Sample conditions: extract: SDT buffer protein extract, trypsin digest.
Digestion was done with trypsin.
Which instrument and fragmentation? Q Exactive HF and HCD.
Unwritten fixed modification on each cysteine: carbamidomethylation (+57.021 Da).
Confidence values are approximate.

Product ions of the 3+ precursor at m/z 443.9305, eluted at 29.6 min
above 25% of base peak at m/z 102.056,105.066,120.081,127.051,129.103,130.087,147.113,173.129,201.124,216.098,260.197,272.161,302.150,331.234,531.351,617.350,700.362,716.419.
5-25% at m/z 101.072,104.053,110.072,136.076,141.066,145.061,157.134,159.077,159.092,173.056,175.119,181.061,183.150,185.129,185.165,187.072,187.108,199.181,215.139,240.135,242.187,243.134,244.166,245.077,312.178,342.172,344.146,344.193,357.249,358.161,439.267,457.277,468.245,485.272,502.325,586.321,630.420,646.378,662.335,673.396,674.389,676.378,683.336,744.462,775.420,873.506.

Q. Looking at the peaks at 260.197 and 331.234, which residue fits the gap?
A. Between the peaks lies a gap of 71.037, matching alanine (A), for which the residue mass is 71.037.

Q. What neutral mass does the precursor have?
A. Mass (neutral) 1328.770 Da, computed as (m/z − 1.00728) × 3.

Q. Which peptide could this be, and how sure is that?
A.
1. SQKIENVSIALK (99%)

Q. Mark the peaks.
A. y(1)-H2O 129.103 | y(5) 531.351 | y(1) 147.113 | y(2) 260.197 | y(3) 331.234 | int. SIA 272.161 | y(1)-NH3 130.087 | b(2) 216.098 | b(6) 700.362 | E immonium 102.056 | b(5) 586.321 | b(4) 457.277 | y(6) 630.420 | y(2)-H2O 242.187 | b(6)-NH3 683.336 | Q immonium 101.072 | int. KIEN 485.272 | y(8) 873.506 | b(3) 344.193 | y(7) 744.462 | b(6)-NH3^2 342.172 | b(4)-H2O 439.267